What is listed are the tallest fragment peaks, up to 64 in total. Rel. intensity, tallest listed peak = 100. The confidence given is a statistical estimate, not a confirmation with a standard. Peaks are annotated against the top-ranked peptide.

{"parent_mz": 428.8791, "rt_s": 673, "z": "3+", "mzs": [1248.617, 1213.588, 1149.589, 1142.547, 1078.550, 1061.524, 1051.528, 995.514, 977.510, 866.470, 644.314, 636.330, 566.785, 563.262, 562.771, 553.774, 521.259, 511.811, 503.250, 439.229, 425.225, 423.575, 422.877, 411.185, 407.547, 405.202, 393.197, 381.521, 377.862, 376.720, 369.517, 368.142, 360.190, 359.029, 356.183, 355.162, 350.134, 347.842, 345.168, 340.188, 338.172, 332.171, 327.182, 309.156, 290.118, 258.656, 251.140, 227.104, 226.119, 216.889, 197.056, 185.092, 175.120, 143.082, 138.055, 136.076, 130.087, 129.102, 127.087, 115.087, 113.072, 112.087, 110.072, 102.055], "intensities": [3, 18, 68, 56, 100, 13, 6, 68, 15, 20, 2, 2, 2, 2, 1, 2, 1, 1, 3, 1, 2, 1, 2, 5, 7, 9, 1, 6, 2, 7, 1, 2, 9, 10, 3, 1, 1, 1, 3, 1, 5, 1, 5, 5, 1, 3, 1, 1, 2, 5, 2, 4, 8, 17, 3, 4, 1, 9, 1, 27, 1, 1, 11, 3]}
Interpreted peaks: imm. E = 102.055, imm. H = 110.072, imm. R-NH3 = 112.087, a2 = 115.087, b2 = 143.082, y1 = 175.120, b3-CH4SO = 226.119, y4++ = 258.656, b3 = 290.118, y5++ = 327.182, b4-CH4SO = 355.162, y6++ = 376.720, y9+++ = 381.521, y10+++ = 405.202, p-CH4SO+++ = 407.547, p-H2O+++ = 422.877, y7-NH3++ = 425.225, y9-H2O++ = 562.771, y9-NH3++ = 563.262, y5-NH3 = 636.330, y7 = 866.470, y8-H2O = 977.510, y8 = 995.514, y9-CH4SO = 1078.550, y9 = 1142.547, y10-CH4SO = 1149.589, y10 = 1213.588
What it could be: {"AAM(+15.99)ENVHRGQR": 0.99}
PTMs: oxidation on M3 | Formula: C50H85N21O17S | Calculated monoisotopic mass: 1283.6153 Da | Precursor mass error: +0.1 ppm | Cleavages seen: 8 of 10 | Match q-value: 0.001 | Source protein: HMG box transcription factor BBX (BBX, Q8WY36) | Neutral mass: 1283.615 Da

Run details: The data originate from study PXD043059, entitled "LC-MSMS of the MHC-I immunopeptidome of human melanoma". Origin (species): Homo sapiens. Sample details: extract: MHC class I immunoprecipitated peptides. Measurement was carried out with no protease digestion. Instrument = orbitrap.